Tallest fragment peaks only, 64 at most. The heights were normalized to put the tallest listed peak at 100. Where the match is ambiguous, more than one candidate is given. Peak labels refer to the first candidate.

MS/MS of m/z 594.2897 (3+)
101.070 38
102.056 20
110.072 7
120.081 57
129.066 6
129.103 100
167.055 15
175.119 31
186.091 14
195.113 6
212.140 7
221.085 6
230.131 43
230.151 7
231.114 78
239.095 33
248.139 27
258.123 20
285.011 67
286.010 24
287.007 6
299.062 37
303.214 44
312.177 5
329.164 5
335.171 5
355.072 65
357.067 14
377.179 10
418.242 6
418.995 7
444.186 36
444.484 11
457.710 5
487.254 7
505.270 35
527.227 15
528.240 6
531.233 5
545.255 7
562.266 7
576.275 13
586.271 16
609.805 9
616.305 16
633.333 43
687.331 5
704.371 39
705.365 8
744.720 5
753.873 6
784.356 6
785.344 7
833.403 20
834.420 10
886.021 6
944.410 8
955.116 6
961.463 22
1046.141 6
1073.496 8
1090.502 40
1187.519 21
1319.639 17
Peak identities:
| m/z | ion |
|---|---|
| 303.214 | y2+ |
| 418.242 | y3+ |
| 505.270 | y4+ |
| 633.333 | y5+ |
| 704.371 | y6+ |
| 833.403 | y7+ |
| 961.463 | y8+ |
| 1090.502 | y9+ |
| 609.805 | y10++ |
| 1319.639 | y11+ |
| 129.103 | y1-H2O+ |
| 487.254 | y4-H2O+ |
| 616.305 | y5-NH3+ |
| 687.331 | y6-NH3+ |
| 1073.496 | y9-NH3+ |
| 258.123 | b2-H2O+ |
| 329.164 | b3-H2O+ |
| 444.186 | b4-H2O+ |
| 101.070 | a1+ |
| 248.139 | a2+ |
| 102.056 | Imm-E |
| 120.081 | Imm-F |
First choice: QFADTKEQEAQSDRK (firm, 99%)
Modified residues: none
Formula: C73H117N23O29
Matched intensity: 48%
Precursor neutral mass: 1779.847 Da
Residues the ladder does not order: Q1-D4, R14-K15

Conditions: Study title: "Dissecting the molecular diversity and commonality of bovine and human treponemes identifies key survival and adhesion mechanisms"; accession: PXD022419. The sample: material: cell pellet. Proteolytic enzyme: trypsin. Run on Q Exactive.